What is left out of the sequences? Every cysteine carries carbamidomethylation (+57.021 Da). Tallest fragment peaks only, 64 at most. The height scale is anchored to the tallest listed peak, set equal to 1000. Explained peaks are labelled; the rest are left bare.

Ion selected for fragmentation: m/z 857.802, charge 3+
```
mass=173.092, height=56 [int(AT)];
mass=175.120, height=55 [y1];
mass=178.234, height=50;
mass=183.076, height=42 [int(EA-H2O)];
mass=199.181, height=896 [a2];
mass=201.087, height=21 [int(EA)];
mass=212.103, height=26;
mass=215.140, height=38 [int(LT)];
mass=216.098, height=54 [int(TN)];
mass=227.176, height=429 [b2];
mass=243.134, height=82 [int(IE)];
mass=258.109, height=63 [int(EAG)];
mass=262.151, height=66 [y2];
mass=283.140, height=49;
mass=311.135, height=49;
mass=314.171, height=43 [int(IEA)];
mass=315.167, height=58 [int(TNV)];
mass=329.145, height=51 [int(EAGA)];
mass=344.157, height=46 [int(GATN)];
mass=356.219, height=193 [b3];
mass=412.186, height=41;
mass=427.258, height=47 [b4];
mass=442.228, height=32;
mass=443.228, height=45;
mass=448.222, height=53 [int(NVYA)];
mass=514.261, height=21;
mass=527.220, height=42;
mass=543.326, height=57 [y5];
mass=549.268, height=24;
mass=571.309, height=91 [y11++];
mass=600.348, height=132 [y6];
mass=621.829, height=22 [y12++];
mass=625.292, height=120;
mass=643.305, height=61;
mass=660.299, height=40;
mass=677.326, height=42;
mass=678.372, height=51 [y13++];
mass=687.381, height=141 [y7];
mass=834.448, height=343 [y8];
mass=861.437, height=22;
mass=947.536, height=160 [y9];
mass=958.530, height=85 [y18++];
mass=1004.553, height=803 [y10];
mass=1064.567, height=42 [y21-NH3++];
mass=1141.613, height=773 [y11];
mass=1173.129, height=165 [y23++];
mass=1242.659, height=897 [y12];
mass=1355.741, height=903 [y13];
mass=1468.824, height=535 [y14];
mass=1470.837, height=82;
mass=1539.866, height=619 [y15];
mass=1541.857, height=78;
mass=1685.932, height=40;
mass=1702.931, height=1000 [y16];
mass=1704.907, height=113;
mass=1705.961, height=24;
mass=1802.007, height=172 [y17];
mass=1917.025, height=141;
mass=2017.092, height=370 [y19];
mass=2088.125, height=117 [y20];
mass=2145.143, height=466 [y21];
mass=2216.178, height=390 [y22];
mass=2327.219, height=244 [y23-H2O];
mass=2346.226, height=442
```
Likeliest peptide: LIEAGATNVYAILTHGIFSGPAISR (firm, 99%)
Mods: none | Theoretical neutral mass: 2570.3857 Da | Explained intensity: 87% | Bond coverage: 21 of 24 | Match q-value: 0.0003 | From protein: Ribose-phosphate pyrophosphokinase 2 (LOC113493828, A0A7E5VH62) | Observed mass: 2570.384 Da | Order not fixed by the main ion series: P21-I23

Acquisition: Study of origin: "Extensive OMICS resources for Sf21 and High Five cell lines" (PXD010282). The study covers Spodoptera frugiperda and Trichoplusia ni. Conditions of this sample: strain: High Five; material: cells; extract: tryptic peptides, high pH reversed-phase prefractionated; method: MaxQuant Andromeda peak list, HCD FTMS. Enzymatic digestion was performed using trypsin. Where isotope peaks gave a fragment's charge, it was converted to its singly charged m/z.